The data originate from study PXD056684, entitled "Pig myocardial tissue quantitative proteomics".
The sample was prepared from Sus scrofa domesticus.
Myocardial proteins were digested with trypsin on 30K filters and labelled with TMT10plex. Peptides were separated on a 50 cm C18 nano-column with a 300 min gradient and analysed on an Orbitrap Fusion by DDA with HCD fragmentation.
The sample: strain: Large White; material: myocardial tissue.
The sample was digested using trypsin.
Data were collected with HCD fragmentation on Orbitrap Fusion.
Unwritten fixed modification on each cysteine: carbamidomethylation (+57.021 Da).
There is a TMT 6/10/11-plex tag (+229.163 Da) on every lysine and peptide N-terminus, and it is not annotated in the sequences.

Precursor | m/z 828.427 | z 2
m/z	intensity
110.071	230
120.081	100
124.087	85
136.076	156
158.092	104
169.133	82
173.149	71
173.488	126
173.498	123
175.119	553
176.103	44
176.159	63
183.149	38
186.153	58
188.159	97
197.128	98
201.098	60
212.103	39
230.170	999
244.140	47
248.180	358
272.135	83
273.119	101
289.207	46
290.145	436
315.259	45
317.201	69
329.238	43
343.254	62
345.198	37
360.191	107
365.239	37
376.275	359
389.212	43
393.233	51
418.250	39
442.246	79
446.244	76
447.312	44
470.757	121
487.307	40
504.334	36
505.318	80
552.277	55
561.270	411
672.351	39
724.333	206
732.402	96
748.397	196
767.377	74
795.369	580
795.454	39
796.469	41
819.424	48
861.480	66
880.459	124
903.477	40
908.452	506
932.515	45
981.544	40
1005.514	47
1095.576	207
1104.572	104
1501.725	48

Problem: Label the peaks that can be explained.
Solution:
- y1, 175.119
- y2, 290.145
- y3, 389.212
- y4, 552.277
- y6, 748.397
- y7, 861.480
- y8, 932.515
- y9, 1095.576
- b1, 317.201
- b2, 446.244
- b3, 561.270
- b4, 724.333
- b5, 795.369
- b6, 908.452
- b7, 1005.514
- b8, 1104.572
- y1-NH3, 158.092
- y2-H2O, 272.135
- y2-NH3, 273.119
- a1, 289.207
- a2, 418.250
- a5, 767.377
- a6, 880.459
- parent-H2O^2, 819.424
- internal-PV-CO, 169.133
- internal-PV, 197.128
- internal-PVY, 360.191
- imm(Y), 136.076
- intact tag, 230.170

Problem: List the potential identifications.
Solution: SEDYALPVYVDR
Probability correct: 0.99

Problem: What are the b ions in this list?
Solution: b1, b2, b3, b4, b5, b6, b7 and b8.